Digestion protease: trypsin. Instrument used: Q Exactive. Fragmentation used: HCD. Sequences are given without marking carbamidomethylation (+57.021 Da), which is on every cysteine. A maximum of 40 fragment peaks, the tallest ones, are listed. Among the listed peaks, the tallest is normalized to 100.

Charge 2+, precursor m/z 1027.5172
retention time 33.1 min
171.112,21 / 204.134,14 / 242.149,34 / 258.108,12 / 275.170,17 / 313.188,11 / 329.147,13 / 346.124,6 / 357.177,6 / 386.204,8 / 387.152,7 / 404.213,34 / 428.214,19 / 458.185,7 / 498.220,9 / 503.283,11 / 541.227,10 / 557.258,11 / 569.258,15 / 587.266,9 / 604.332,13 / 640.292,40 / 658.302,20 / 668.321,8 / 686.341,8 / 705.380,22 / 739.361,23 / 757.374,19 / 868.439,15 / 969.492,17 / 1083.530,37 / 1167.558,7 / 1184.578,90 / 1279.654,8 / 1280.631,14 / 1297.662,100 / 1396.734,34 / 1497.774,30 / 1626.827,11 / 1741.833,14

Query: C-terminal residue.
K (lysine).

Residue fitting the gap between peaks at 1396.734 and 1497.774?
The observed gap, 101.040, agrees with the residue mass of threonine (T), 101.048.

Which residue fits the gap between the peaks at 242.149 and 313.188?
The gap amounts to 71.039; the matching residue is alanine (A) at residue mass 71.037.

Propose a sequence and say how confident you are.
VAAADETVITNTYTTVEAGK - 99%

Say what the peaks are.
y2 +GK 204.134
y3 +A 275.170
y4 +E 404.213
y5 +V 503.283
y6 +T 604.332
y7 +T 705.380
y8 +Y 868.439
y9 +T 969.492
y10 +N 1083.530
y11 +T 1184.578
y12 +I 1297.662
y13 +V 1396.734
y14 +T 1497.774
y15 +E 1626.827
y16 +D 1741.833
b2 +VA 171.112
b3 +A 242.149
b4 +A 313.188
b5 +D 428.214
b6 +E 557.258
b7 +T 658.302
b8 +V 757.374
y4-H2O 386.204
y11-NH3 1167.558
y12-H2O 1279.654
y12-NH3 1280.631
b7-H2O 640.292
b8-H2O 739.361
int(AAD) 258.108
int(AAAD) 329.147
int(DET) 346.124
int(VEAG) 357.177
int(AADE) 387.152

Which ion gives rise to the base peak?
m/z 1297.662 represents y12, namely the last 12 residues (ITNTYTTVEAGK), charge 1+.